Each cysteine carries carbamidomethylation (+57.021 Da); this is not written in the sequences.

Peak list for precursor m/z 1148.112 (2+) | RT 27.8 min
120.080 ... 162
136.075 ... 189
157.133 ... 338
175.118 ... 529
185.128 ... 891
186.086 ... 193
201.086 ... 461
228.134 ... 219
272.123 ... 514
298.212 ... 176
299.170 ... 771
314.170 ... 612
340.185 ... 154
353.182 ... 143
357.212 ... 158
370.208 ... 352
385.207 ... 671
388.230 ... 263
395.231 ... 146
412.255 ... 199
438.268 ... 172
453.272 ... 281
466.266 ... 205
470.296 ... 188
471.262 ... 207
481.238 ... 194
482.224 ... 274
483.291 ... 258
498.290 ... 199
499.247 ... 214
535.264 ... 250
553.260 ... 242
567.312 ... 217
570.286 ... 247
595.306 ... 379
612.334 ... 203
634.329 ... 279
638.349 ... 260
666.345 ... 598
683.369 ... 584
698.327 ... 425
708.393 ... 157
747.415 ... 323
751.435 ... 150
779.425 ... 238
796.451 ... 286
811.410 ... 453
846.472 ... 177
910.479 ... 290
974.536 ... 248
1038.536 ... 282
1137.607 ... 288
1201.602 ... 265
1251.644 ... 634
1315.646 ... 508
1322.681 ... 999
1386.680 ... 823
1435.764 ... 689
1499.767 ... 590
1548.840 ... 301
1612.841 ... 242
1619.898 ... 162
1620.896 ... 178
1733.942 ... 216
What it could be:
1) LAEALNALLANYQVLYM(+15.99)NVR	0.99
Modifications: oxidation on M17
Formula: C103H167N27O30S
Calculated mass: 2294.2093 Da
Bond coverage: 17 of 19
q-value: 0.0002
Neutral mass: 2294.209 Da
Order not fixed by the main ion series: L1-A2, N18-V19
Assigned peaks:
120.080 ... 162 <?>
136.075 ... 189 <Imm-Y>
157.133 ... 338 <a2>
175.118 ... 529 <y1>
185.128 ... 891 <b2>
186.086 ... 193 <int(NA)>
201.086 ... 461 <int(AE)>
228.134 ... 219 <int(LN)>
272.123 ... 514 <int(AEA)>
298.212 ... 176 <int(ALL)>
299.170 ... 771 <int(ALN)>
314.170 ... 612 <b3>
340.185 ... 154 <?>
353.182 ... 143 <?>
357.212 ... 158 <a4>
370.208 ... 352 <int(ALNA)>
385.207 ... 671 <b4>
388.230 ... 263 <y3>
395.231 ... 146 <?>
412.255 ... 199 <int(LNAL)>
438.268 ... 172 <?>
453.272 ... 281 <?>
466.266 ... 205 <?>
470.296 ... 188 <a5>
471.262 ... 207 <y4-CH4SO>
481.238 ... 194 <?>
482.224 ... 274 <?>
483.291 ... 258 <?>
498.290 ... 199 <b5>
499.247 ... 214 <?>
535.264 ... 250 <y4>
553.260 ... 242 <?>
567.312 ... 217 <?>
570.286 ... 247 <?>
595.306 ... 379 <b6-NH3>
612.334 ... 203 <b6>
634.329 ... 279 <y5-CH4SO>
638.349 ... 260 <?>
666.345 ... 598 <b7-NH3>
683.369 ... 584 <b7>
698.327 ... 425 <y5>
708.393 ... 157 <?>
747.415 ... 323 <y6-CH4SO>
751.435 ... 150 <?>
779.425 ... 238 <b8-NH3>
796.451 ... 286 <b8>
811.410 ... 453 <y6>
846.472 ... 177 <?>
910.479 ... 290 <y7>
974.536 ... 248 <y8-CH4SO>
1038.536 ... 282 <y8>
1137.607 ... 288 <y9-CH4SO>
1201.602 ... 265 <y9>
1251.644 ... 634 <y10-CH4SO>
1315.646 ... 508 <y10>
1322.681 ... 999 <y11-CH4SO>
1386.680 ... 823 <y11>
1435.764 ... 689 <y12-CH4SO>
1499.767 ... 590 <y12>
1548.840 ... 301 <y13-CH4SO>
1612.841 ... 242 <y13>
1619.898 ... 162 <?>
1620.896 ... 178 <?>
1733.942 ... 216 <?>

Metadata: Proteolytic enzyme: trypsin. Acquired on Q Exactive HF with HCD.